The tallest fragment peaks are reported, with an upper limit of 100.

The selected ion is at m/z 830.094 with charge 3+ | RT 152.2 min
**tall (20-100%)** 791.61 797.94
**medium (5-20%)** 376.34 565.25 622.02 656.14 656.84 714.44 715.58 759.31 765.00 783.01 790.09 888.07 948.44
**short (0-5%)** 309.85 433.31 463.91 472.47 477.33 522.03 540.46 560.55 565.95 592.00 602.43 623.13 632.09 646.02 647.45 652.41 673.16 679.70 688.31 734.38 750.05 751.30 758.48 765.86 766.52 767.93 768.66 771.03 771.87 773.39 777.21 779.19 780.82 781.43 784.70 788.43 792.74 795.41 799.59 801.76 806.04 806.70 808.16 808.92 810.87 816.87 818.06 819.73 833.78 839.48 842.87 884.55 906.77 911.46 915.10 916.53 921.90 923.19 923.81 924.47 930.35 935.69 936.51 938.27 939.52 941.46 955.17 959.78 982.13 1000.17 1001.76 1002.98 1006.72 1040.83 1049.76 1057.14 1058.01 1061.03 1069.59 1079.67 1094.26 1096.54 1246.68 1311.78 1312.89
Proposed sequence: (tmt)-MERPSISVIS(ph)PTS(ph)PGALK(tmt) (low); or (tmt)-MERPSISVIS(ph)PT(ph)SPGALK(tmt) (low)
The fragments leave the site open.
Source protein: Regulating synaptic membrane exocytosis protein 1 (Rims1, Q99NE5) | Protein's organism: Mus musculus | Neutral mass: 2487.260 Da
What each peak is, taking the likeliest candidate:
376.34	y1 +K(tmt)
714.44	y5
1079.67	y8 +PTS(ph)
1246.68	y9 +S(ph)
773.39	y12 2+ +SVI
921.90	y15 2+ +PSI
1000.17	y16 2+ +R
622.02	b9 2+
1057.14	b17 2+
656.84	b10-H3PO4 2+
715.58	y5 iso1

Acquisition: The biological source of the sample is Mus musculus. The study asks how striatal RasGRP1 contributes to L-DOPA-induced dyskinesia in a 6-hydroxydopamine lesioned mouse model of Parkinson disease. Striatum from wild type and RasGRP1 knockout mice treated with L-DOPA was analysed by TMT-labelled phosphoproteomics, with both genotypes multiplexed in each plex. Sample details: material: striatum; treatment: L-DOPA; extract: phosphopeptide enrichment (Fe-NTA). Digestion protease: trypsin. Which instrument and fragmentation? Orbitrap Fusion and CID. Fragment masses are of low resolution, good to about 0.5 m/z.